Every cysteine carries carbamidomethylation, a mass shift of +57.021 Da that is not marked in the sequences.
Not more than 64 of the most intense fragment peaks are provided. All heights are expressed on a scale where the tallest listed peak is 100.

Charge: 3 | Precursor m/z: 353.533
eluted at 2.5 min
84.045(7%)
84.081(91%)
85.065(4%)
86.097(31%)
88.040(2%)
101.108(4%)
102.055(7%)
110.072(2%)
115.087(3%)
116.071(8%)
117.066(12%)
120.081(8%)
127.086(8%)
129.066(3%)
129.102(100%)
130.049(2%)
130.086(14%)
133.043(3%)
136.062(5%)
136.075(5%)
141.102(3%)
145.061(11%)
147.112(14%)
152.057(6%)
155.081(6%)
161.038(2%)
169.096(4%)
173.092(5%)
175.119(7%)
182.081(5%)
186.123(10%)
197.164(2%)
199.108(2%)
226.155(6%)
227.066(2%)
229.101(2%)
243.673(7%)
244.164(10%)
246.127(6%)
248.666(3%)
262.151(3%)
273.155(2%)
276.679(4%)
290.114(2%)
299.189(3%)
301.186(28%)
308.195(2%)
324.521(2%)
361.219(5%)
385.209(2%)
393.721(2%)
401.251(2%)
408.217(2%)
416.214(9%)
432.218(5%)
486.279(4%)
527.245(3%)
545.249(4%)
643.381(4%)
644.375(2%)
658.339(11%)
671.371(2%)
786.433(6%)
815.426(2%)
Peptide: SGKKLEDGPK
Est. probability: 99%
Modifications: none
Explained intensity: 73%
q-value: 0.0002
Protein match: Elongation factor 1-alpha 1 (Eef1a1, P10126)
Residues: 383-392
Order taken from the database: none
Fragment ions:
84.045(7%) imm(E-H2O)
84.081(91%) imm(K-NH3)
85.065(4%) unknown
86.097(31%) imm(L/I)
88.040(2%) imm(D)
101.108(4%) imm(K)
102.055(7%) imm(E)
110.072(2%) unknown
115.087(3%) unknown
116.071(8%) unknown
117.066(12%) a2
120.081(8%) unknown
127.086(8%) unknown
129.066(3%) unknown
129.102(100%) y1-H2O
130.049(2%) unknown
130.086(14%) y1-NH3
133.043(3%) unknown
136.062(5%) unknown
136.075(5%) unknown
141.102(3%) unknown
145.061(11%) b2
147.112(14%) y1
152.057(6%) unknown
155.081(6%) unknown
161.038(2%) unknown
169.096(4%) unknown
173.092(5%) unknown
175.119(7%) unknown
182.081(5%) unknown
186.123(10%) unknown
197.164(2%) unknown
199.108(2%) unknown
226.155(6%) y2-H2O
227.066(2%) unknown
229.101(2%) unknown
243.673(7%) unknown
244.164(10%) y2
246.127(6%) unknown
248.666(3%) b5-H2O^2+
262.151(3%) unknown
273.155(2%) b3
276.679(4%) unknown
290.114(2%) unknown
299.189(3%) unknown
301.186(28%) y3
308.195(2%) unknown
324.521(2%) y9^3+
361.219(5%) unknown
385.209(2%) y7-NH3^2+
393.721(2%) y7^2+
401.251(2%) b4
408.217(2%) b8^2+
416.214(9%) y4
432.218(5%) unknown
486.279(4%) y9^2+
527.245(3%) y5-H2O
545.249(4%) y5
643.381(4%) b6
644.375(2%) unknown
658.339(11%) y6
671.371(2%) unknown
786.433(6%) y7
815.426(2%) b8

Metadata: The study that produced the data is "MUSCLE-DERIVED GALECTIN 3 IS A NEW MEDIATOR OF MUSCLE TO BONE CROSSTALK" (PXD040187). The sample was obtained from Mus musculus. The proteins were cleaved with trypsin. Note that the instrument was Q Exactive.